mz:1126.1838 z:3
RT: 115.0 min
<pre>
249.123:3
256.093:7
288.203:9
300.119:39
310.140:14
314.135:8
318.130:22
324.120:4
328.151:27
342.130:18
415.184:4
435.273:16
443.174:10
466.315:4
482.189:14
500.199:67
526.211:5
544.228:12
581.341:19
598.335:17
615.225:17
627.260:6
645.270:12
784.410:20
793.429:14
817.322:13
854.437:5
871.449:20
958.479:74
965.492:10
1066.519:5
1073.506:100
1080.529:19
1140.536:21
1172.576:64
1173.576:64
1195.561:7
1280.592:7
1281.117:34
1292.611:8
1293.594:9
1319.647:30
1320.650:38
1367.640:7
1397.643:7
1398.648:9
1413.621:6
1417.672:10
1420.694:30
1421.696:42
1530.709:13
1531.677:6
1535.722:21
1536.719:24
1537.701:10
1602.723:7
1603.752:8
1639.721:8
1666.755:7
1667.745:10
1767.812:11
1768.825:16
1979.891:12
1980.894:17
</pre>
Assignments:
* 288.20 = y2 +LR
* 435.27 = y3 +F
* 598.34 = y4 +Y
* 784.41 = y5 +W
* 871.45 = y6 +S
* 958.48 = y7 +S
* 1073.51 = y8 +D
* 1172.58 = y9 +V
* 1319.65 = y10 +F
* 1420.69 = y11 +T
* 1535.72 = y12 +D
* 1666.76 = y13 +M
* 1767.81 = y14 +T
* 1979.89 = y16 +PD
* 318.13 = b3 +TTD
* 415.18 = b4 +P
* 544.23 = b5 +E
* 645.27 = b6 +T
* 817.32 = b8 +GD
* 1397.64 = b13
* 300.12 = b3-H2O
* 526.21 = b5-H2O
* 627.26 = b6-H2O
* 249.12 = TF internal
* 310.14 = PET-H2O internal
* 314.14 = TDP internal
* 324.12 = DPE-H2O internal
* 328.15 = PET internal
* 342.13 = DPE internal
* 443.17 = TDPE internal
* 466.32 = PVLR internal
* 500.20 = PETGD internal
* 581.34 = PVLRD internal
* 1173.58 = y9 M+1
* 1320.65 = y10 M+1
* 1398.65 = b13 M+1
* 1421.70 = y11 M+1
* 1536.72 = y12 M+1
* 1667.75 = y13 M+1
* 1768.83 = y14 M+1
* 1980.89 = y16 M+1
Top hit: TTDPETGDPVLRDPDTMDTFVDSSWYFLR [very strong, 99%]
Modifications: none; Elemental formula: C149H218N36O52S; Share of listed intensity explained: 79%; Backbone bonds with an ion: 19 of 28; Precursor neutral mass: 3375.530 Da; Order not shown by the fragments: T1-D3, G7-D8, P9-D13, P14-D15, L28-R29

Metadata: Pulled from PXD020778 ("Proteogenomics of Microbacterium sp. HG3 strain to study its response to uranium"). The specimen is from Microbacterium sp. Sample conditions: strain: HG3. The peptides result from digestion with trypsin. Note that the instrument was Q Exactive HF.